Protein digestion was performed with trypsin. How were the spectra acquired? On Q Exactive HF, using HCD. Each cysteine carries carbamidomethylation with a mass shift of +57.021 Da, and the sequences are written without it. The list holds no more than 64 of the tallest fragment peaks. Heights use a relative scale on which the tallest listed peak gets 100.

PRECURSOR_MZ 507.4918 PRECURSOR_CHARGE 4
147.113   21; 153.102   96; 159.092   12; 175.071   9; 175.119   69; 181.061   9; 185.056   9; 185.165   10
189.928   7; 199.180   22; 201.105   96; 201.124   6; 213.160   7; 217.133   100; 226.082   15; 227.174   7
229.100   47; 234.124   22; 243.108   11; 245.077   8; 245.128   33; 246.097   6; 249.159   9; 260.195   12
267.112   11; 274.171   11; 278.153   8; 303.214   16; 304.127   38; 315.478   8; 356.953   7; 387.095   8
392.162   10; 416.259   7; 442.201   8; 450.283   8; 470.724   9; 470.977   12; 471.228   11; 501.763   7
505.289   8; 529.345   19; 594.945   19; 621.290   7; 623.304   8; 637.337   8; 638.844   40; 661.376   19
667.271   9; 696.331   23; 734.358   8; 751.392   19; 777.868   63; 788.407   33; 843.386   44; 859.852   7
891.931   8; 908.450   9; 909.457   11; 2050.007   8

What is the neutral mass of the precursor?
Take the m/z, subtract 1.00728, multiply what remains by 4, and you get 2025.938 Da.

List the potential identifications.
FPPMYEENSRDNPFKR - 0.99

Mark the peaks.
175.119: y1
303.214: y2
450.283: y3
274.171: y4^2
661.376: y5
696.331: y11^2
777.868: y12^2
843.386: y13^2
594.945: y14^3
470.724: y15^4
245.128: b2
501.763: y8-17^2
623.304: y10-17^2
217.133: a2
392.162: int. PMY
470.977: y15^4+i
471.228: y15^4+2i